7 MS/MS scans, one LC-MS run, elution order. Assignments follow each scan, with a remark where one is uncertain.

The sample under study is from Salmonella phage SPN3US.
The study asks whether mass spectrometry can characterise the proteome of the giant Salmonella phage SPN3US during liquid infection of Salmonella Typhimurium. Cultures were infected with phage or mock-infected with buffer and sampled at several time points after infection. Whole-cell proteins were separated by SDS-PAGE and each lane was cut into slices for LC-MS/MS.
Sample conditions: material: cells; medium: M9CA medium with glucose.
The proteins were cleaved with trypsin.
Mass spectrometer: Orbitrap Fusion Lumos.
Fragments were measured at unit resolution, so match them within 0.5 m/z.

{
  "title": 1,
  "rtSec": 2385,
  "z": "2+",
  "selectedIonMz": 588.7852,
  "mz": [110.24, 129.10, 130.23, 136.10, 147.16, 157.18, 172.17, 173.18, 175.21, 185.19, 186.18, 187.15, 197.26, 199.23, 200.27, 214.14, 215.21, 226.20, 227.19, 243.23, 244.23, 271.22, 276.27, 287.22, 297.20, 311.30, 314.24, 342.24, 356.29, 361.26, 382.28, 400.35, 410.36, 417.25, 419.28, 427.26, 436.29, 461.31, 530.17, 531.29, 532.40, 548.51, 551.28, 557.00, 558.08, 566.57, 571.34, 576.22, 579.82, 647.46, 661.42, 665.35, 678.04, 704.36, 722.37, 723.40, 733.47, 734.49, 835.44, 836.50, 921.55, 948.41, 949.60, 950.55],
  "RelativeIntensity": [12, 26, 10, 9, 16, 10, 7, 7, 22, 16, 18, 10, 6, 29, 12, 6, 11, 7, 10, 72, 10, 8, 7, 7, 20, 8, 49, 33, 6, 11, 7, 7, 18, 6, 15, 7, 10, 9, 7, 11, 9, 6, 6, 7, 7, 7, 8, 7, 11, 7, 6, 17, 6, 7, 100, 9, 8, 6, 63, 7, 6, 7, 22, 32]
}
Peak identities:
722.37	y7
243.23	b3
835.44	y8
314.24	a4
342.24	b4
129.10	b2
665.35	y6
147.16	y1
419.28	y3-NH3
579.82	parent-H2O++
215.21	a3
436.29	y3
226.20	b3-NH3
427.26	a5
647.46	y6-H2O
836.50	y8 iso1
704.36	y7-H2O
551.28	y4
Top hit: AGNVIGGGDW[Dioxidation]AK (90%)
Chemical formula: C50H77N15O18
Monoisotopic mass: 1175.5571 Da
Bond coverage: 8 of 11

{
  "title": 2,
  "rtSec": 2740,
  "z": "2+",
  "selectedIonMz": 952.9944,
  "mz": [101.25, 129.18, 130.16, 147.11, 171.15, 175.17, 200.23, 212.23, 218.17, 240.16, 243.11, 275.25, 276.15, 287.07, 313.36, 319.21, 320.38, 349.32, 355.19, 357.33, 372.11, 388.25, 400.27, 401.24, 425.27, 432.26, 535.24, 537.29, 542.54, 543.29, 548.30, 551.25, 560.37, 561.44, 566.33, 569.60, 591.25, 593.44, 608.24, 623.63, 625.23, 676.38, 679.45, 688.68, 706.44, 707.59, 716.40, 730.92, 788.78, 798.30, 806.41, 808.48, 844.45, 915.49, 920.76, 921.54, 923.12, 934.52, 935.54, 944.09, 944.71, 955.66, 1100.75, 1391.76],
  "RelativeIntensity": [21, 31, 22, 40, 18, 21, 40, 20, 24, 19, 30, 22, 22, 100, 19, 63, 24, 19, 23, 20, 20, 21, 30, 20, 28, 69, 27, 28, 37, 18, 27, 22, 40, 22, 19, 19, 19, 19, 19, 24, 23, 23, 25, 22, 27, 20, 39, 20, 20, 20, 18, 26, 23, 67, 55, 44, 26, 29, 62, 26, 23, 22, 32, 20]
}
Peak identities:
287.07	b3
432.26	y4
915.49	y9
319.21	y3
200.23	y2-H2O
560.37	y5
147.11	y1
716.40	y7
1100.75	y10
129.18	y1-H2O
400.27	b4
944.09	parent-H2O++
218.17	y2
844.45	y8
625.23	b7-NH3
372.11	a4
1391.76	y13
543.29	a6 or y5-NH3
Top hit: GDNINGAYK[Carbamidomethyl]AQGVQLTAK (75%); or another sequence or form (25%)

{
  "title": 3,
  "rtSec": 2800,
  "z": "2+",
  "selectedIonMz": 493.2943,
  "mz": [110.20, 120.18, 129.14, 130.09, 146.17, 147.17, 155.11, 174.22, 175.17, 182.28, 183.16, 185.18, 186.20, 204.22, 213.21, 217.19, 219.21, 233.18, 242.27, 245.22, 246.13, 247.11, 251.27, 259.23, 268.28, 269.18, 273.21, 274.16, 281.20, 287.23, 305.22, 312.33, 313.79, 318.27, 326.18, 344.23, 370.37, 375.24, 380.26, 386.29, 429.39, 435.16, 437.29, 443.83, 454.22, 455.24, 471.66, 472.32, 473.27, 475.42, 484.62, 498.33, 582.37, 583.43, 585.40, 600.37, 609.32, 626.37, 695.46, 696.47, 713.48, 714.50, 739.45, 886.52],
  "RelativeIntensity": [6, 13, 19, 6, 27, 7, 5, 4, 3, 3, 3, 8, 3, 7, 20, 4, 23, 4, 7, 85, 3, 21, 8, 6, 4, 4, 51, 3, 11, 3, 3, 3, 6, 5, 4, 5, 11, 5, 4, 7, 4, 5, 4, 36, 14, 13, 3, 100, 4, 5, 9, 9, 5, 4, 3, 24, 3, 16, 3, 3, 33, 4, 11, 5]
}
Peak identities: no assignments
Top hit: no reliable match

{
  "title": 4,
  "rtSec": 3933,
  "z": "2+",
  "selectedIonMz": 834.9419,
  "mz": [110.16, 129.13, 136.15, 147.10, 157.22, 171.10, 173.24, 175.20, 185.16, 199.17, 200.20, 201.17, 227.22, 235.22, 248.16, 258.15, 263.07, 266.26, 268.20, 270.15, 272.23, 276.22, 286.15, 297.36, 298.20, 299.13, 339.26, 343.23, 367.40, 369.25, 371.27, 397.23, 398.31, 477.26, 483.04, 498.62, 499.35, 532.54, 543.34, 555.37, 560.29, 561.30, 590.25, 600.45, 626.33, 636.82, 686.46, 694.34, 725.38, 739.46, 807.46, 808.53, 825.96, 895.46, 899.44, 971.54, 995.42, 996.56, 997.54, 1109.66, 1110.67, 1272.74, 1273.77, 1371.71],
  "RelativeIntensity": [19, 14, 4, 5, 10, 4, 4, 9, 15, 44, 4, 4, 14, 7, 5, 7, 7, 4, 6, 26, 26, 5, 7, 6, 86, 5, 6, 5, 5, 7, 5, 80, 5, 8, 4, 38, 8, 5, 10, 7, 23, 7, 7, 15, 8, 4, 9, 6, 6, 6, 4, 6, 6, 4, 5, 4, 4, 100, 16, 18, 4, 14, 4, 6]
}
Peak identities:
996.56	y8
298.20	b3
397.23	b4
199.17	b2
498.62	y8++
270.15	a3
272.23	y2
560.29	b5
1109.66	y9
997.54	y8 iso1
1272.74	y10
157.22	y1-H2O
543.34	b5-NH3
175.20	y1
686.46	y11++
626.33	y5
555.37	y9++
369.25	a4
561.30	b5 iso1
825.96	parent-H2O++
1371.71	y11
739.46	y6
899.44	y7
398.31	b4 iso1
1273.77	y10 iso1
171.10	a2
636.82	y10++
136.15	immonium Y
1110.67	y9 iso1
Top hit: [Delta:H(2)C(2)]-DGVVYLPC[Carbamidomethyl]IKPEPR (85%); or another sequence or form (15%)
Monoisotopic mass: 1667.8705 Da
Bond coverage: 10 of 13

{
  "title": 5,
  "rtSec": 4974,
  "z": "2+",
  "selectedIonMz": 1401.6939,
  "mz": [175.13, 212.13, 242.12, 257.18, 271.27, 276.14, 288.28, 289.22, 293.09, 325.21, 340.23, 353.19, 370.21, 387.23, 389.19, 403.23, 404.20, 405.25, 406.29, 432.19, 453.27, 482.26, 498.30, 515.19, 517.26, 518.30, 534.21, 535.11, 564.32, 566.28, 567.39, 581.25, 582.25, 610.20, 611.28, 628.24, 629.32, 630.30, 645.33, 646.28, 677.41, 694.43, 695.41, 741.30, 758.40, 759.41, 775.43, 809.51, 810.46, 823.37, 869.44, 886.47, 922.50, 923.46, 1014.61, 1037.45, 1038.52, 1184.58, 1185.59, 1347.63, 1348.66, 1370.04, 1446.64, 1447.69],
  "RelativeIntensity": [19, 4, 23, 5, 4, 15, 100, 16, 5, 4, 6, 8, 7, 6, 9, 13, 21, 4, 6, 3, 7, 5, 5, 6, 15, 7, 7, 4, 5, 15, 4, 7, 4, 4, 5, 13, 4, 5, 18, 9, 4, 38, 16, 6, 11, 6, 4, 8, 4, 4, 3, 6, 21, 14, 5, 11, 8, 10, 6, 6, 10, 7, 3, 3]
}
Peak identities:
288.28	y2
694.43	y5
242.12	b2
922.50	y7
175.13	y1
645.33	b5
695.41	y5 iso1
566.28	y4
517.26	b4
923.46	y7 iso1
403.23	y3
628.24	b5-NH3
758.40	b6
1037.45	y8
1184.58	y9
389.19	b3
646.28	b5 iso1
1038.52	y8 iso1
809.51	y6
518.30	b4 iso1
1185.59	y9 iso1
1347.63	y10
759.41	b6 iso1
741.30	b6-NH3
886.47	b7
1014.61	b8
567.39	y4 iso1
810.46	y6 iso1
677.41	y5-NH3
271.27	y2-NH3
629.32	b5-NH3 iso1
1447.69	y11 iso1
869.44	b7-NH3
1446.64	y11
Top hit: LQM[Oxidation]QQLQQN[Deamidated]NIVYFDLDKYDIR (35%); or LQM[Oxidation]QQLQQNN[Deamidated]IVYFDLDKYDIR (35%); or LQM[Oxidation]QQLQQ[Deamidated]NNIVYFDLDKYDIR (10%); or another sequence or form (20%)

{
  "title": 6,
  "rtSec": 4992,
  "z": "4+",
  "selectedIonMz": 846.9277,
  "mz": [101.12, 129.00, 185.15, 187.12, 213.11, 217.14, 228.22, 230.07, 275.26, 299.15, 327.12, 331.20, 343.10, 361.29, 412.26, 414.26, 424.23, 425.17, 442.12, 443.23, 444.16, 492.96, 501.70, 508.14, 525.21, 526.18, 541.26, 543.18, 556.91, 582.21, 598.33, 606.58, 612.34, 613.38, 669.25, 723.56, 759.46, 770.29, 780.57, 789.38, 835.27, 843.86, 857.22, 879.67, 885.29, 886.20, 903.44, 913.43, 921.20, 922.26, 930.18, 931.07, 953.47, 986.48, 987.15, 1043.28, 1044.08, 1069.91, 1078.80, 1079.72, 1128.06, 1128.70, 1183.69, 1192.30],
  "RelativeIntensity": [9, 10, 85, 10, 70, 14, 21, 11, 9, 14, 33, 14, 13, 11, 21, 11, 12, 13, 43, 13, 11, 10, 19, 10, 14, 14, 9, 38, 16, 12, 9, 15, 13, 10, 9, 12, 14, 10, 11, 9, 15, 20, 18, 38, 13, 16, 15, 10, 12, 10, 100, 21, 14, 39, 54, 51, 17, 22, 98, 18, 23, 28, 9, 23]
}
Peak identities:
930.18	y16++
1078.80	y19++
185.15	a2
213.11	b2
1043.28	y18++
442.12	b4
986.48	y17++
543.18	b5
879.67	y15++
327.12	b3
1192.30	y21++
1128.06	y20++
412.26	y3
903.44	b9
953.47	y8
759.46	y6
526.18	b5-NH3
525.21	b5-H2O
299.15	a3
425.17	b4-NH3
885.29	b9-H2O
443.23	b4 iso1
612.34	y5
582.21	b6-H2O
424.23	b4-H2O
723.56	y12++
770.29	b8-H2O
669.25	b7-H2O
541.26	y4
275.26	y2
Top hit: [Delta:H(2)C(2)]-DANDTGSTDVQVALLTAQINHLQGHFAEHKK (80%); or another sequence or form (20%)

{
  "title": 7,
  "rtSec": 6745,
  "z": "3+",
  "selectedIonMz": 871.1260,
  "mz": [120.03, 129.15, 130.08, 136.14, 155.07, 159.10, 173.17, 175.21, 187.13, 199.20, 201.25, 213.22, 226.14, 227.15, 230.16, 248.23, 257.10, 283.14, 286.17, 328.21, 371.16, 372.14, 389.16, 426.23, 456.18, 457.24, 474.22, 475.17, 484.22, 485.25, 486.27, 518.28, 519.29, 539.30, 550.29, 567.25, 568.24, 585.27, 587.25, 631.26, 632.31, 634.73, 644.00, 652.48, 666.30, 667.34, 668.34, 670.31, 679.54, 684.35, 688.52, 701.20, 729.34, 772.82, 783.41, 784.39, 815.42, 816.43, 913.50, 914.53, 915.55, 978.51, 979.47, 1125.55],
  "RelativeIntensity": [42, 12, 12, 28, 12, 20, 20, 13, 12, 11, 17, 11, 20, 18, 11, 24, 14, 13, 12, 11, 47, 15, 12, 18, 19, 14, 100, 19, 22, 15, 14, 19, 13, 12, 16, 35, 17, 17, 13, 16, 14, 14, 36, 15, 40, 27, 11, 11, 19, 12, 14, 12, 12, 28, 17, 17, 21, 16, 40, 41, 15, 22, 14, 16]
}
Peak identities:
371.16	b3
666.30	b6-H2O
913.50	y9
567.25	b5-H2O
136.14	immonium Y
772.82	y15++
484.22	b4
159.10	immonium W
585.27	b5
568.24	b5-H2O iso1
783.41	b7
372.14	b3 iso1
257.10	b2
684.35	b6
130.08	y1-NH3
129.15	y1-H2O or b2++
Top hit: [Delta:H(2)C(2)]-DDNITVVWVPGAYELPLATEALAK (40%); or another sequence or form (60%)